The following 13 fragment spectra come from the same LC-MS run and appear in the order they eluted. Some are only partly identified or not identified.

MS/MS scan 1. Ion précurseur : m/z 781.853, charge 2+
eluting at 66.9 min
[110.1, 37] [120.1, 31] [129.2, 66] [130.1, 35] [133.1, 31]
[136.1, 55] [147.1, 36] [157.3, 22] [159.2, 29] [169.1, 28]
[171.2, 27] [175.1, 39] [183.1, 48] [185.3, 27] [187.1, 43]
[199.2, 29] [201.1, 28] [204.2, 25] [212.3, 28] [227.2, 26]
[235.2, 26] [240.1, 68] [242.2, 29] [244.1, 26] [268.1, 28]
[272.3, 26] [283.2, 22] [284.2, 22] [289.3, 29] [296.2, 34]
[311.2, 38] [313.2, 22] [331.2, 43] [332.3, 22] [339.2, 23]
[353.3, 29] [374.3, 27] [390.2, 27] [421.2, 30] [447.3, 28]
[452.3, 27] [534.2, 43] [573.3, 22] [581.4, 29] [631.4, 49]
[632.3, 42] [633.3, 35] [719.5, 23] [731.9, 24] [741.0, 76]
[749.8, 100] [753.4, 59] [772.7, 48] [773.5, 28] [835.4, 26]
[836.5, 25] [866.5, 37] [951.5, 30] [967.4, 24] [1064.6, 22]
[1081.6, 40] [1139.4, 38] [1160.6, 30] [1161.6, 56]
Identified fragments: {"289.3": "y3", "331.2": "y9^2", "835.4": "y11", "581.4": "b5", "1160.6": "b12", "147.1": "a2", "157.3": "y1-18 or b2-18", "175.1": "y1 or b2", "772.7": "parent-18^2", "120.1": "imm. F", "136.1": "imm. Y"}
Likeliest peptide: SSYSRFSSSGGGGGGGR (moderate)

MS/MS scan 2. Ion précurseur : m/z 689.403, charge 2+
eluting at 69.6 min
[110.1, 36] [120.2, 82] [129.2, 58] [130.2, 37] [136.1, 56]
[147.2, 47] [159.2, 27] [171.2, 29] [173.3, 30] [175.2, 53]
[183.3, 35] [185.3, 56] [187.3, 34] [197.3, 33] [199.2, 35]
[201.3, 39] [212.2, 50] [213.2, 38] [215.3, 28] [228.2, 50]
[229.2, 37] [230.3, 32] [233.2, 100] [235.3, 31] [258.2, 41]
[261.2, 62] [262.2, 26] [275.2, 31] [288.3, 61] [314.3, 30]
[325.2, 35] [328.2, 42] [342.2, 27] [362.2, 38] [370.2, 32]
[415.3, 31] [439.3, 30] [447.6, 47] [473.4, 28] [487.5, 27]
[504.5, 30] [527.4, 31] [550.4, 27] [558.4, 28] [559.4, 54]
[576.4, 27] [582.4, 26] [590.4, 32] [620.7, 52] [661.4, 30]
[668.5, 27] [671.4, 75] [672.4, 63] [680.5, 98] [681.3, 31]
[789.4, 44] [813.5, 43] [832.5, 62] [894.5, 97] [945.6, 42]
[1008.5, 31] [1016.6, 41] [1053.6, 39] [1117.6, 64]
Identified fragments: {"147.2": "y1", "275.2": "y2", "832.5": "y7", "945.6": "y8", "473.4": "y8^2", "1016.6": "y9", "1117.6": "y10", "559.4": "y10^2", "261.2": "b2", "362.2": "b3", "129.2": "y1-18", "550.4": "y10-18^2", "233.2": "a2", "680.5": "parent-18^2"}
Likeliest peptide: FLTALSDLELKK (very high)

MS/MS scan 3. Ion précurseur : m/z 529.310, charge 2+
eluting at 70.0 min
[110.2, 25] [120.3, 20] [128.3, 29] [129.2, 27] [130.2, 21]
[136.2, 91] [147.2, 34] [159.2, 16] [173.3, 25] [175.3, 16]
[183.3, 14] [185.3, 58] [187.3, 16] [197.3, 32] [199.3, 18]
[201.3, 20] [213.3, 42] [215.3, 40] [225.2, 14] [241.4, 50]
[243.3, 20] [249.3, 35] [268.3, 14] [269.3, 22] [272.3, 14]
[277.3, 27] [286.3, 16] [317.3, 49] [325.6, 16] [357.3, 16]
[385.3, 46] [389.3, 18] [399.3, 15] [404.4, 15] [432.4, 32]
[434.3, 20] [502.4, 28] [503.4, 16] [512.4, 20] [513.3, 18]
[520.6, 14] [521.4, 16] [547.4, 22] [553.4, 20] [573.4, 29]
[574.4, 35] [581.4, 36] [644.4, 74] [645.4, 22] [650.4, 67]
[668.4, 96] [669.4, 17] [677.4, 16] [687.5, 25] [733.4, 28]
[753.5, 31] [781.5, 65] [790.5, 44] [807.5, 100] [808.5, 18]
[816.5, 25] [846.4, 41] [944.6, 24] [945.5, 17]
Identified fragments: {"147.2": "y1", "389.3": "y3", "502.4": "y4", "573.4": "y5", "243.3": "b2", "225.2": "b2-18", "215.3": "a2", "520.6": "parent-18^2"}
Likeliest peptide: ELEIALLEK (high)

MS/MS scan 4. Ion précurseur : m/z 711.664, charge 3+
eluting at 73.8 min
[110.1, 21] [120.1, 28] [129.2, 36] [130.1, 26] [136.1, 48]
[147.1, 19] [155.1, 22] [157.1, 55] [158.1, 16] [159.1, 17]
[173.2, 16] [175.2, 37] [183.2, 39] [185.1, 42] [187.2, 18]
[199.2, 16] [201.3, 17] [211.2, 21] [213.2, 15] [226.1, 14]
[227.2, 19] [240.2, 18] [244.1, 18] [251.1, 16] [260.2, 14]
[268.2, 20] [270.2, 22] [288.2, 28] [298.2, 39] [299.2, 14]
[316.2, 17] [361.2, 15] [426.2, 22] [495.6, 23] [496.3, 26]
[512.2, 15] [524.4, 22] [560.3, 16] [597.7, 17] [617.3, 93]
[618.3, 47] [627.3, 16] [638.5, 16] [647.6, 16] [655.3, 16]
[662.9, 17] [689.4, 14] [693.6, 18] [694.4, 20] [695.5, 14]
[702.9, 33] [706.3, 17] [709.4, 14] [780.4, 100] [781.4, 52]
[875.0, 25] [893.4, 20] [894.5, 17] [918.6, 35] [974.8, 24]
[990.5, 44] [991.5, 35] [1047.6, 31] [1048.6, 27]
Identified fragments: {"175.2": "y1", "361.2": "y2", "560.3": "y4", "617.3": "y5", "780.4": "y6", "893.4": "y7", "990.5": "y8", "1047.6": "y9", "524.4": "y9^2", "316.2": "b2", "157.1": "y1-18", "426.2": "b3-18", "288.2": "a2", "136.1": "imm. Y", "159.1": "imm. W", "618.3": "y5 13C", "781.4": "y6 13C", "991.5": "y8 13C"}
Likeliest peptide: EWQDENGNLGPLYGAQWR (very high)

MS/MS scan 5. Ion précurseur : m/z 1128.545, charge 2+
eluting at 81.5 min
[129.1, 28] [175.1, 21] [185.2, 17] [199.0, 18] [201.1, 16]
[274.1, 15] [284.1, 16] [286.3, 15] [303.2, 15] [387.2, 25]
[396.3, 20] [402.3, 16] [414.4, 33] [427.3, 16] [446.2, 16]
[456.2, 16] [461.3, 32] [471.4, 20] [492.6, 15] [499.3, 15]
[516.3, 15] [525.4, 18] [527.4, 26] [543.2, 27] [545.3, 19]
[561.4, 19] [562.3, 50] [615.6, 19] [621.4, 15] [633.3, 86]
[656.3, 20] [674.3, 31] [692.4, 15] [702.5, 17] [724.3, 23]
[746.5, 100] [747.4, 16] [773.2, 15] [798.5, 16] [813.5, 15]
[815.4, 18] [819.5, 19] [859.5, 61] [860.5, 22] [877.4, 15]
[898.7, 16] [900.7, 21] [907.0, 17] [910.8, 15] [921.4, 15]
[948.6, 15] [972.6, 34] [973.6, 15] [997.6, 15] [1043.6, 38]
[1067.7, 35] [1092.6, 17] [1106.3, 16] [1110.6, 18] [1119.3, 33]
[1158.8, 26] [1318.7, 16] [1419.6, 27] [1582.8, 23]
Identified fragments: {"175.1": "y1", "461.3": "y5", "562.3": "y6", "633.3": "y7", "746.5": "y8", "859.5": "y9", "972.6": "y10", "1043.6": "y11", "1158.8": "y12", "1318.7": "y13", "1419.6": "y14", "1582.8": "y15", "387.2": "b4", "545.3": "b6", "674.3": "b7", "456.2": "b5-18", "656.3": "b7-18", "446.2": "a5", "1119.3": "parent-18^2", "747.4": "y8 13C", "860.5": "y9 13C", "973.6": "y10 13C"}
Likeliest peptide: LTGDSAEYTC(+57.02)DALIIATGASAR (very high)

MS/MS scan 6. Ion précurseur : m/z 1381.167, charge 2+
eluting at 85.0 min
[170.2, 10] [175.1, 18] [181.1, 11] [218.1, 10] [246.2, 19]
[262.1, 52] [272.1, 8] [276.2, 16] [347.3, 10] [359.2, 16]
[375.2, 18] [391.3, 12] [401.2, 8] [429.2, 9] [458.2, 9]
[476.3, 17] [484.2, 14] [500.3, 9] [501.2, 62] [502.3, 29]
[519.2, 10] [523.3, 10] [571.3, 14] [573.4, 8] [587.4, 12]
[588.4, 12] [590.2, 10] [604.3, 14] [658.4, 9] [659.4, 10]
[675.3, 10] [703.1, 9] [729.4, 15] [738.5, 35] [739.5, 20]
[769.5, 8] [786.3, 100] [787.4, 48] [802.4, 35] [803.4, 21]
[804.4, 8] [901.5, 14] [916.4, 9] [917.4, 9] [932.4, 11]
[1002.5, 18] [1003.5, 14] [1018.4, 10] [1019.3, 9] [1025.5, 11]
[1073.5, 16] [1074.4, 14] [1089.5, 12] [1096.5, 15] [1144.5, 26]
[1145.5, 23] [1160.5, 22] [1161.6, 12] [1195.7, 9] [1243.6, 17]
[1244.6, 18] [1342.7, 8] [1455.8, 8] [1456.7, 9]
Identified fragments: {"175.1": "y1", "276.2": "y2", "501.2": "y4", "729.4": "y6", "901.5": "y8", "1002.5": "y9", "1073.5": "y10", "1144.5": "y11", "1243.6": "y12", "1342.7": "y13", "1455.8": "y14", "262.1": "b2", "375.2": "b3", "476.3": "b4", "604.3": "b6", "675.3": "b7", "803.4": "b8", "484.2": "y4-17", "458.2": "b4-18", "932.4": "b9-18", "347.3": "a3", "786.3": "y7 or b8-17", "804.4": "b8 13C", "1003.5": "y9 13C", "1074.4": "y10 13C", "1145.5": "y11 13C", "1456.7": "y14 13C"}
Likeliest peptide: NM(+15.99)ITGAAQM(+15.99)DGAILVVAATDGPMPQTR (very high)

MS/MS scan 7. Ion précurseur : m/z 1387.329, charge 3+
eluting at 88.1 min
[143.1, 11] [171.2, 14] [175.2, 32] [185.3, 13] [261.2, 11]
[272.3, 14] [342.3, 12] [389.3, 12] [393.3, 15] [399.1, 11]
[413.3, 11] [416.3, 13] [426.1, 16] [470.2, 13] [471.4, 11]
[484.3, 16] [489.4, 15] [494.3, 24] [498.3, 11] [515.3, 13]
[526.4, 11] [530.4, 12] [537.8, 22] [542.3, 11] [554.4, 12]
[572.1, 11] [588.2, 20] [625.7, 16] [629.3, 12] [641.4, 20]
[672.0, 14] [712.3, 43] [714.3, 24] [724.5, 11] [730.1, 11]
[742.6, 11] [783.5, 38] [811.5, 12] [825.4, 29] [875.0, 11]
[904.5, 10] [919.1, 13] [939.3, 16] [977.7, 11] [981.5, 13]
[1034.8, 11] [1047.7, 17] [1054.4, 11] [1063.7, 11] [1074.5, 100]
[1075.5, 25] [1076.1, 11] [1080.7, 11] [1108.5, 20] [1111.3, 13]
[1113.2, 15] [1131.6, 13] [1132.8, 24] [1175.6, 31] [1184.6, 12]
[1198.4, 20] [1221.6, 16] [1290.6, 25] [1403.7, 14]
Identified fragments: {"175.2": "y1", "393.3": "y3", "494.3": "y4", "641.4": "y5", "712.3": "y6", "783.5": "y7", "489.4": "y9^2", "1074.5": "y10", "537.8": "y10^2", "1175.6": "y11", "1290.6": "y12", "1403.7": "y13", "171.2": "b2", "515.3": "b6", "629.3": "b8", "742.6": "b9", "1108.5": "b12", "1221.6": "b13", "875.0": "b18^2", "1047.7": "b21^2", "724.5": "b9-18", "143.1": "a2", "416.3": "a5", "825.4": "b17^2 or b10-18", "1075.5": "y10 13C"}
Likeliest peptide: VASGEAGGITQHIGAYHVETDNGMITFLDTPGHAAFTSMR (very high)

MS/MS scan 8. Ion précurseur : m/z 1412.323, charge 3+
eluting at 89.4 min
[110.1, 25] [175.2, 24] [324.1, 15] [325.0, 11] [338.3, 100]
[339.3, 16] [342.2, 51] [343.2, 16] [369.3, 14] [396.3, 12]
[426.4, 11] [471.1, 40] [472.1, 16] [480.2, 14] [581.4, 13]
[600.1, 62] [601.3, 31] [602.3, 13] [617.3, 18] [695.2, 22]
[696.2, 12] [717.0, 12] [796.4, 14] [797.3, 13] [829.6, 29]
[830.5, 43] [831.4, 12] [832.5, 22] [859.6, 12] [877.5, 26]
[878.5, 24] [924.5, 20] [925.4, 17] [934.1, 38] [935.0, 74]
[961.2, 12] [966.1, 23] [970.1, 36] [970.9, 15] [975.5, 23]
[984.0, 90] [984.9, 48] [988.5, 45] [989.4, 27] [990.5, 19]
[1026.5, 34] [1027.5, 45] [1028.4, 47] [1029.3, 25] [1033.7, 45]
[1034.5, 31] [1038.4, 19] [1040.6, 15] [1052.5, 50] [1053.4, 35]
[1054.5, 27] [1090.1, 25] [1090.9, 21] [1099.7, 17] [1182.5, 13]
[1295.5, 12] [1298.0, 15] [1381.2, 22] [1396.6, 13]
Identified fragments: {"175.2": "y1", "338.3": "y2", "581.4": "y5", "695.2": "y6", "1052.5": "y9", "342.2": "b3", "471.1": "b4", "600.1": "b5", "924.5": "b8", "877.5": "b15^2", "984.0": "b18^2", "1033.7": "b19^2", "1090.1": "b20^2", "324.1": "b3-18", "110.1": "imm. H", "472.1": "b4 13C", "601.3": "b5 13C", "696.2": "y6 13C", "1053.4": "y9 13C"}
Likeliest peptide: GFHEEPQVLHYDADDGGVVLQPGMTFTIEPM(+15.99)LNAGDYR (high)

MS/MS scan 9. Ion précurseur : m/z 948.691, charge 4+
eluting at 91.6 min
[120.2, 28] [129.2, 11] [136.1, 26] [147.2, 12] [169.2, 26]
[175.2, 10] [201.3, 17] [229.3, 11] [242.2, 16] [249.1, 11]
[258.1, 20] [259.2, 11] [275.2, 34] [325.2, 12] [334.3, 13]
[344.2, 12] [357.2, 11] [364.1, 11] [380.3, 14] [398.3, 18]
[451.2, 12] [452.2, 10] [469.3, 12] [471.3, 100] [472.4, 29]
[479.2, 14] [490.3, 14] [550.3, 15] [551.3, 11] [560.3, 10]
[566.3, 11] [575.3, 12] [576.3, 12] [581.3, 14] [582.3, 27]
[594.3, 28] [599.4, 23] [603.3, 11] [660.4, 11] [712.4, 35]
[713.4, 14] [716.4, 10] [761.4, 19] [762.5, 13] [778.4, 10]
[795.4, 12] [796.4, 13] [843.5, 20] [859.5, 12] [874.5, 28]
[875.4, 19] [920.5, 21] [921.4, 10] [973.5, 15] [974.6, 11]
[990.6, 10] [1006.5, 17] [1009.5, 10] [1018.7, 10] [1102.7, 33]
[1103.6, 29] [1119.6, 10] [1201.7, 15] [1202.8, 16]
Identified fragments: {"147.2": "y1", "275.2": "y3", "471.3": "y5", "599.4": "y6", "712.4": "y7", "843.5": "y8", "990.6": "y9", "1119.6": "y10", "560.3": "y10^2", "398.3": "b3", "594.3": "b5", "582.3": "y6-17", "973.5": "y9-17", "1102.7": "y10-17", "566.3": "a5", "120.2": "imm. F", "136.1": "imm. Y", "472.4": "y5 13C", "713.4": "y7 13C", "974.6": "y9-17 13C", "1103.6": "y10-17 13C"}
Likeliest peptide: YSM(+15.99)PVPMM(+15.99)NIINGGEHADNNVDIQEFMIQPVGAK (low); or YSM(+15.99)PVPM(+15.99)MNIINGGEHADNNVDIQEFMIQPVGAK (low)

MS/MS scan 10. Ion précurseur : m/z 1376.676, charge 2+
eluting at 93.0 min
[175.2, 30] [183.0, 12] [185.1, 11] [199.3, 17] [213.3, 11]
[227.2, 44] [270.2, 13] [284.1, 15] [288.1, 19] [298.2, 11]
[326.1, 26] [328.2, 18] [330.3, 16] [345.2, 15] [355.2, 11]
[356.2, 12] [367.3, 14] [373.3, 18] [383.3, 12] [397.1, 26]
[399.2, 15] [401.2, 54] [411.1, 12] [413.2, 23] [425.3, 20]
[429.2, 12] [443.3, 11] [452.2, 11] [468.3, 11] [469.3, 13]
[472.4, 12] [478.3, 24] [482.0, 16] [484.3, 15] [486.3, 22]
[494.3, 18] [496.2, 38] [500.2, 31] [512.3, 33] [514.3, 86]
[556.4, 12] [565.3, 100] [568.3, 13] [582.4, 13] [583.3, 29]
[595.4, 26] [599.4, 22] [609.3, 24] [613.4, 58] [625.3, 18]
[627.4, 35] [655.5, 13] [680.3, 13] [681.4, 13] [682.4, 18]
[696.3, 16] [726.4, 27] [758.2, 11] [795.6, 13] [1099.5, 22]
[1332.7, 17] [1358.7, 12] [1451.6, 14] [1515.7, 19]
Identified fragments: {"175.2": "y1", "345.2": "y3", "565.3": "y5", "680.3": "y6", "1099.5": "y10", "1515.7": "y14", "227.2": "b2", "298.2": "b3", "399.2": "b4", "514.3": "b5", "627.4": "b6", "726.4": "b7", "328.2": "y3-17", "496.2": "b5-18", "609.3": "b6-18", "199.3": "a2", "270.2": "a3", "486.3": "a5", "599.4": "a6"}
Likeliest peptide: ILATDIVSPLDVPGFDNSAM(+15.99)DGYAVR (high)

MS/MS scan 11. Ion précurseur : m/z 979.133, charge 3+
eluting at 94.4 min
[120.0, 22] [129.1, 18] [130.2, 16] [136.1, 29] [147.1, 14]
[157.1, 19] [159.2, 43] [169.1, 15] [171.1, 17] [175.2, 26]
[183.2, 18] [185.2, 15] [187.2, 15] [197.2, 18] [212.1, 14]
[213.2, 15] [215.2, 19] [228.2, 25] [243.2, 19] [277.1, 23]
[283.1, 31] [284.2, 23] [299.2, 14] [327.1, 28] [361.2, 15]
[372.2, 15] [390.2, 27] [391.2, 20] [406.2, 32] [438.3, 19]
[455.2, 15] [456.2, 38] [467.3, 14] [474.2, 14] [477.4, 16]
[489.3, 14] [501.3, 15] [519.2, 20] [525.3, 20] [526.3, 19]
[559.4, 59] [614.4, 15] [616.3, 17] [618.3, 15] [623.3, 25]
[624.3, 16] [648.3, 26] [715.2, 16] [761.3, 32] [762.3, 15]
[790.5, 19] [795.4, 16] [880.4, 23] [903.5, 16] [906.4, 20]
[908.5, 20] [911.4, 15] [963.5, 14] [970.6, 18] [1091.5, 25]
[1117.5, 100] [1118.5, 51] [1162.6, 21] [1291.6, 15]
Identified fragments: {"147.1": "y1", "623.3": "y6", "906.4": "y9", "963.5": "y10", "1117.5": "y12", "559.4": "y12^2", "243.2": "b2", "390.2": "b3", "519.2": "b4", "648.3": "b5", "761.3": "b6", "908.5": "b7", "129.1": "y1-18", "372.2": "b3-18", "501.3": "b4-18", "215.2": "a2", "880.4": "a7", "120.0": "imm. F", "762.3": "b6 13C", "1118.5": "y12 13C"}
Likeliest peptide: EIFEELFPVPSAAEC(+57.02)VPGGPSVAC(+57.02)SSAK (high)

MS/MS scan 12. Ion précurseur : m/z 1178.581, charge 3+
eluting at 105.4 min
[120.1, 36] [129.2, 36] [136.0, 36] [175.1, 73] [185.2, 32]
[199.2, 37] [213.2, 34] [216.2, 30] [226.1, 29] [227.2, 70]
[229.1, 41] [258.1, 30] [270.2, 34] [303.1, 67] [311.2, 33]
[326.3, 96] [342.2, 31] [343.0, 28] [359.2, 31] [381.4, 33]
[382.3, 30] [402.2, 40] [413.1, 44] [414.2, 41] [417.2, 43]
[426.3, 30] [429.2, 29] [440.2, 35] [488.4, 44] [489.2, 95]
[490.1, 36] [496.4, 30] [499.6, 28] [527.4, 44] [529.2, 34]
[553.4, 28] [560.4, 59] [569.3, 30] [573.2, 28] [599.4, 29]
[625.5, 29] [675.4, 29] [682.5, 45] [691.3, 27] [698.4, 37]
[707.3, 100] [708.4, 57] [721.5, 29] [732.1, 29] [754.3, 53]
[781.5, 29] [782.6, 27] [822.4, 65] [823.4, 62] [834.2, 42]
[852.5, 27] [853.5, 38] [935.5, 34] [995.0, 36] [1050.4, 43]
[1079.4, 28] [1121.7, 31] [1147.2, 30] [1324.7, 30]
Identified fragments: {"175.1": "y1", "303.1": "y2", "402.2": "y3", "489.2": "y4", "560.4": "y5", "707.3": "y6", "822.4": "y7", "935.5": "y8", "1050.4": "y9", "227.2": "b2", "496.4": "b5", "553.4": "b6", "721.5": "b8", "852.5": "b9", "625.5": "b13^2", "199.2": "a2", "120.1": "imm. F", "490.1": "y4 13C", "708.4": "y6 13C"}
Likeliest peptide: LIVLGGPAMNIGLGGGAASSMASGQSDADLDFASVQR (very high)

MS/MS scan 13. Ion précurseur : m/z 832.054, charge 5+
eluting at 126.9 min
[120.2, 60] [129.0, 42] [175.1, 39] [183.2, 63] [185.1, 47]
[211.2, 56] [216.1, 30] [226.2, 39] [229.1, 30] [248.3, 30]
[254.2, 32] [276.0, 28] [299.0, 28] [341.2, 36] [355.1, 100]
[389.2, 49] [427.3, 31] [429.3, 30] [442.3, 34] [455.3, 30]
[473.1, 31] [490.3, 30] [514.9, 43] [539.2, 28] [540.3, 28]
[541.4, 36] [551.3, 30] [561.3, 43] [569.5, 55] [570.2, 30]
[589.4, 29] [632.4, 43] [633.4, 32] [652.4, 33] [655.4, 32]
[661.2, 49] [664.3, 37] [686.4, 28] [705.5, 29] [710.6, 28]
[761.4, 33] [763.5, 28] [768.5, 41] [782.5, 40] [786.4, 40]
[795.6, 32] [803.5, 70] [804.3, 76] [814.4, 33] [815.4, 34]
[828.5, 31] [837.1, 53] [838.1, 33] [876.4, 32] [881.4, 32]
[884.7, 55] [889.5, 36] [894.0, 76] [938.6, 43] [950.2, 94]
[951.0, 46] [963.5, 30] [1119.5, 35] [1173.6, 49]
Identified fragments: {"248.3": "y2", "490.3": "y4", "561.3": "y5", "632.4": "y6", "761.4": "y7", "889.5": "y8", "1119.5": "y10", "211.2": "b2", "540.3": "b5", "768.5": "b7", "539.2": "b10^2", "837.1": "b17^2", "950.2": "b19^2", "183.2": "a2", "828.5": "parent-18^5", "120.2": "imm. F"}
Likeliest peptide: LPTEVEVPVIGGHSGVTILPLLSQIPGVSFTEQEAAELTK (high)

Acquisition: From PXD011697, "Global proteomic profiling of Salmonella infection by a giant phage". Origin (species): Salmonella phage SPN3US. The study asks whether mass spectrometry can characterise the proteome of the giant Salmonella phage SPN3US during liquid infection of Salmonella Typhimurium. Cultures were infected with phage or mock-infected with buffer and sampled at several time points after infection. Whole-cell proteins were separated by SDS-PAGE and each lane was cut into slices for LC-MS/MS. The proteins underwent trypsin digestion. For these measurements the instrument was Orbitrap Fusion Lumos. MS2 resolution: low (0.5 m/z tolerance).